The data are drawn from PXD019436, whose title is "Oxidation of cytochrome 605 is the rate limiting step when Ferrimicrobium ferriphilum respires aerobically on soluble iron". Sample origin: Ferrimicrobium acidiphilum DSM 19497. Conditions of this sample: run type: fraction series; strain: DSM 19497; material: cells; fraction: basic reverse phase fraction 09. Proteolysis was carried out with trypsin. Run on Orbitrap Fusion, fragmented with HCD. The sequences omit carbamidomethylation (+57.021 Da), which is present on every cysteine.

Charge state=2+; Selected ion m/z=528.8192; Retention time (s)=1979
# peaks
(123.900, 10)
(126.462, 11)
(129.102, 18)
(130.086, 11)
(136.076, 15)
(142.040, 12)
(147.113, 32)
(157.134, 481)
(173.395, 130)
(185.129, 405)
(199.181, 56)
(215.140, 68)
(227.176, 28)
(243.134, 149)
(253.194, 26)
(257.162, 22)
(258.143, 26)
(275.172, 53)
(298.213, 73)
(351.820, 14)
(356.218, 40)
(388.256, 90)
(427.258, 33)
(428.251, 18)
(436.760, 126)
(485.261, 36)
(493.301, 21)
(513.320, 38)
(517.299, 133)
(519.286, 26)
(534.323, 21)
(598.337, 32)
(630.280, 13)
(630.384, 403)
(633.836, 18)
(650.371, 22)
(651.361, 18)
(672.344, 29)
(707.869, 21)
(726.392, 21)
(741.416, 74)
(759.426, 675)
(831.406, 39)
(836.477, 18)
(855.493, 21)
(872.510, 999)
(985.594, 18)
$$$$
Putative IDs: {"ALLELELQK": 0.99}
Elemental formula: C48H85N11O15; Calculated mass: 1055.6227 Da; Bonds covered: 8 of 8; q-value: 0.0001; Protein: RNA polymerase sigma factor (sigR, A0A0D8FUK9); Position in protein: 174-182; Organism: Ferrimicrobium acidiphilum; Precursor neutral mass: 1055.624 Da; Residues the ladder does not order: none
Peak assignments: y1-18 at 129.102; y1-17 at 130.086; y1 at 147.113; a2 at 157.134; b2 at 185.129; int LL-28 at 199.181; int LE-28 at 215.140; int LL at 227.176; int LE at 243.134; y2-18 at 257.162; y2-17 at 258.143; y2 at 275.172; b3 at 298.213; int LLE at 356.218; y3 at 388.256; b4 at 427.258; y7(2+) at 436.760; int LELE at 485.261; y8(2+) at 493.301; y4 at 517.299; y5 at 630.384; y6-18 at 741.416; y6 at 759.426; y7 at 872.510; y8 at 985.594